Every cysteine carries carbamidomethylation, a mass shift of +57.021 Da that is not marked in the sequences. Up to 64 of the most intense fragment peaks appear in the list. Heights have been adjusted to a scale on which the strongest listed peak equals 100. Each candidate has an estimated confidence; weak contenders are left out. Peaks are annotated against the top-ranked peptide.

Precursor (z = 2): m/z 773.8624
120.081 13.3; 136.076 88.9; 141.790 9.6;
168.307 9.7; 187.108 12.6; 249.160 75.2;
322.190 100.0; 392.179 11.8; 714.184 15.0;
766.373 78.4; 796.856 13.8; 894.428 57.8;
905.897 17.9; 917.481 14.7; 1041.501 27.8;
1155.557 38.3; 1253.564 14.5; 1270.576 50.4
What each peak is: 322.190 = y2; 136.076 = Y immonium; 766.373 = y6; 249.160 = a2; 894.428 = y7; 1270.576 = y10; 1155.557 = y9; 1041.501 = y8; 1253.564 = y10-NH3; 120.081 = F immonium; 392.179 = b3
ID: YLDNFQSIEDFR (99%)
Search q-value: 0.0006
Protein match: La-related protein 1-like (LOC113508673, A0A7E5X2W4)
Protein positions: 1171-1182
Taxon: Trichoplusia ni
Neutral mass: 1545.710 Da

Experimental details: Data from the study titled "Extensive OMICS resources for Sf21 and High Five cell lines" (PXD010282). The study's record names Spodoptera frugiperda and Trichoplusia ni. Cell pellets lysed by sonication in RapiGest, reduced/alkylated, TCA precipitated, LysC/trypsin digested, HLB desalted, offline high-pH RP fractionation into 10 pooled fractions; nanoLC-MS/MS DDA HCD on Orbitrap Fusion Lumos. Experimental condition: strain: High Five; material: cells; extract: tryptic peptides, high pH reversed-phase prefractionated; method: MaxQuant Andromeda peak list, HCD FTMS. The protease here was trypsin. Fragment m/z values are singly charged equivalents where a charge could be assigned, and as recorded otherwise.